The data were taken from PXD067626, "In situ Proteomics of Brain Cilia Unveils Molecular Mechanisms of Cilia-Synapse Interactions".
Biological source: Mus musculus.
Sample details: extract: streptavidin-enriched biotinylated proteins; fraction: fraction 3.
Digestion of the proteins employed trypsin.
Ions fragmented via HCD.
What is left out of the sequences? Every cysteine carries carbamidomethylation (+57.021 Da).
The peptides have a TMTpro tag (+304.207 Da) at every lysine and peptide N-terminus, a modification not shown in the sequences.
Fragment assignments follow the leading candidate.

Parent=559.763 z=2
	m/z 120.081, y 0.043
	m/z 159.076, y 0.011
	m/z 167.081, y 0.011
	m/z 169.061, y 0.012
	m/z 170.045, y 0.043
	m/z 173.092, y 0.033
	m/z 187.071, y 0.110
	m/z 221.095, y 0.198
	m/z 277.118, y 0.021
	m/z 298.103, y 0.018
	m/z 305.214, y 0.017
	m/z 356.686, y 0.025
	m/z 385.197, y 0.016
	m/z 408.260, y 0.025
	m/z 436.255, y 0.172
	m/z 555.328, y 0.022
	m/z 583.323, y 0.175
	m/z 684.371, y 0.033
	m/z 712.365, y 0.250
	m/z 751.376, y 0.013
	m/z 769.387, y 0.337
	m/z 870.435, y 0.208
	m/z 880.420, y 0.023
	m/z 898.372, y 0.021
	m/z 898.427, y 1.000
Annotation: y(2) 221.095; b(1) 436.255; b(2) 583.323; b(3) 712.365; b(4) 769.387; b(5) 898.427; b(4)-H2O 751.376; b(5)-H2O 880.420; a(1) 408.260; a(2) 555.328; a(3) 684.371; a(5) 870.435; internal EG-CO 159.076; internal EG-H2O 169.061; internal EG 187.071; internal FE 277.118; immonium F 120.081; intact tag 305.214
Putative peptide: MFEGEMA (98%)
Modifications: only the fixed ones; Molecular formula: C42[13C]7H76N8[15N]2O15S2; Calculated monoisotopic mass: 1117.5109 Da; Explained intensity: 94%; Cleavages seen: 5 of 6; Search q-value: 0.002; Precursor neutral mass: 1117.511 Da; Specificity: one end was not made by the enzyme; Order not fixed by the main ion series: M6-A7